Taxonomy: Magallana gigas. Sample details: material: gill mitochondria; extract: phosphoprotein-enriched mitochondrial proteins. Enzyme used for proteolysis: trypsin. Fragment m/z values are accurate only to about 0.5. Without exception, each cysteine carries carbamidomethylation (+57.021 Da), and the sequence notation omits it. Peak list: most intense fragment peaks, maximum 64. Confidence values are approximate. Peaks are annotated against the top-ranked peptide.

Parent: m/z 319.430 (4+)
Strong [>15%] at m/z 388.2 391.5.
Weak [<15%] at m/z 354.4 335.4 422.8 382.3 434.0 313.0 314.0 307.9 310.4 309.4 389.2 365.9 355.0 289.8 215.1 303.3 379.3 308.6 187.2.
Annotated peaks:
- 434.0: y7(2+)
- 335.4: y8(3+) +H
- 354.4: y9(3+) +G
- 388.2: y10(3+) +T
Call: ITGHLAHELQR (0.98)
Modified residues: none
Chemical formula: C55H91N19O16
Monoisotopic mass: 1273.6891 Da
Matched intensity: 73%
Cleavages seen: 4 of 10
Precursor neutral mass: 1273.691 Da